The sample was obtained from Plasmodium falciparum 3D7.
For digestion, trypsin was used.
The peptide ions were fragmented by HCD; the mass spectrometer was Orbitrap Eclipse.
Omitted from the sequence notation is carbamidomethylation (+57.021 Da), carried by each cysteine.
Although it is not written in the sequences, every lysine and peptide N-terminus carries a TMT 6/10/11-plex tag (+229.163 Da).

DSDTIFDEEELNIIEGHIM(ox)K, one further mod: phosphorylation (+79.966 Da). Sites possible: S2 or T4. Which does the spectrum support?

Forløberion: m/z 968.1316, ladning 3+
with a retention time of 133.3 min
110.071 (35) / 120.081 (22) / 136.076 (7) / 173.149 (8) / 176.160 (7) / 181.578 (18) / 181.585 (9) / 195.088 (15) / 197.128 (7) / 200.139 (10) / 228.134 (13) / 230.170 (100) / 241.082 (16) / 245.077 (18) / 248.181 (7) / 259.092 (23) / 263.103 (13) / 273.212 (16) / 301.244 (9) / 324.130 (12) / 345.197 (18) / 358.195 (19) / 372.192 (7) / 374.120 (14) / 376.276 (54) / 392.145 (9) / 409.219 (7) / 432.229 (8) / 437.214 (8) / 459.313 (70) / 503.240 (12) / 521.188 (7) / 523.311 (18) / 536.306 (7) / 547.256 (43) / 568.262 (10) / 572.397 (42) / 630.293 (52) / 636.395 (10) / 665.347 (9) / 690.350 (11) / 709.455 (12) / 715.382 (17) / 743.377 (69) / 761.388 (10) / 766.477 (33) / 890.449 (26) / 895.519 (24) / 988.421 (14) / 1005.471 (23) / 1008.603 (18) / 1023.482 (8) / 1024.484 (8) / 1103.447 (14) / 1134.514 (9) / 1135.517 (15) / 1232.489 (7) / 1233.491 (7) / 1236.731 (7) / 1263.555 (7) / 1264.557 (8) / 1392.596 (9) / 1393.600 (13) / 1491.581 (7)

Placement on T4 fits b2 at 432.229 and b3 at 547.256; placement on S2 does not. T4 is the modified position, so the peptide reads DSDT(ph)IFDEEELNIIEGHIM(ox)K.

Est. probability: 99%
Peak identities: 110.071 is imm H; 120.081 is imm F; 230.170 is whole tag; 324.130 is internal-EGH; 345.197 is b1; 374.120 is internal-DEE; 376.276 is y1; 392.145 is internal-FDE; 432.229 is b2; 437.214 is internal-IEGH; 459.313 is y2-64; 521.188 is internal-FDEE; 523.311 is y2; 547.256 is b3; 572.397 is y3-64; 630.293 is b4-98; 636.395 is y3; 709.455 is y4-64; 743.377 is b5-98; 766.477 is y5-64; 890.449 is b6-98; 895.519 is y6-64; 988.421 is b6; 1005.471 is b7-98; 1008.603 is y7-64; 1103.447 is b7; 1134.514 is b8-98; 1232.489 is b8; 1233.491 is b8 iso1; 1263.555 is b9-98; 1264.557 is b9-98 iso1; 1392.596 is b10-98; 1393.600 is b10-98 iso1